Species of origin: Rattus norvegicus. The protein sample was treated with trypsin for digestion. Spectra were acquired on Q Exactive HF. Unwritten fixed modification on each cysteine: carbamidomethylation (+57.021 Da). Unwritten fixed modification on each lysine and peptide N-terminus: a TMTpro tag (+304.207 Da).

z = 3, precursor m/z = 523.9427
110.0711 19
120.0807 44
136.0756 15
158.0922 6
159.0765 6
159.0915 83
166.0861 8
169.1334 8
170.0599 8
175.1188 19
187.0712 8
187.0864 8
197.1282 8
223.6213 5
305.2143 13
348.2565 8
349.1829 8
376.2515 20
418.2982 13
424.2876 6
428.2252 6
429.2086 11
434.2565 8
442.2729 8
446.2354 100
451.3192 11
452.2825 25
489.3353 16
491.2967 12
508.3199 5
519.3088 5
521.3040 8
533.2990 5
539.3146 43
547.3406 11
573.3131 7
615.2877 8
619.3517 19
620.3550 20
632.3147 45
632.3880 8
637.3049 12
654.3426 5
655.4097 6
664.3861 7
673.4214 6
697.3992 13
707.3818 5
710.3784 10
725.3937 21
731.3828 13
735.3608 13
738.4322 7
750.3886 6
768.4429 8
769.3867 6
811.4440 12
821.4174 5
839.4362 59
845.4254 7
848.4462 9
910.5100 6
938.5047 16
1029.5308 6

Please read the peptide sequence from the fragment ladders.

For the precursor at m/z 523.9427 in charge state 3+, the neutral mass is 1568.806 Da.

Beginning at water plus a proton (19.018), read the y ions from the C-terminus:
y1 175.1188: +156.1010 = R
y3 349.1829: +174.0641 = maybe S + S
y4 446.2354: +97.0525 = P
y5 632.3147: +186.0793 = W
y6 731.3828: +99.0681 = V
y7 845.4254: +114.0426 = N
From: last y ion; to: whole peptide (MH+); difference: 724.39 = a gap of unknown composition

In the b series, reading runs from the N-terminus and begins at a proton (1.007):
b1 452.2825: +451.2752 = F with the terminal +304.21
b2 539.3146: +87.0321 = S
b3 725.3937: +186.0791 = W
b4 839.4362: +114.0425 = N
b5 938.5047: +99.0685 = V

Putting the steps together: FSWNVWP{174.0641}R. This is not a full sequence.

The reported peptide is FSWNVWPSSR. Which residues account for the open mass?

174.0641 Da is SS, whose residues add up to 174.064.
The whole peptide comes to 1568.806 Da, against 1568.806 measured.

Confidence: 0.99
Peaks accounted for: 120.0807 = F immonium, 158.0922 = y1-NH3, 159.0915 = W immonium, 175.1188 = y1, 223.6213 = y4++, 305.2143 = intact tag, 349.1829 = y3, 424.2876 = a1, 428.2252 = y4-H2O, 429.2086 = y4-NH3, 446.2354 = y4, 452.2825 = b1, 521.3040 = b2-H2O, 539.3146 = b2, 615.2877 = y5-NH3, 632.3147 = y5, 697.3992 = a3, 707.3818 = b3-H2O, 725.3937 = b3, 731.3828 = y6, 811.4440 = a4, 839.4362 = b4, 845.4254 = y7, 910.5100 = a5, 938.5047 = b5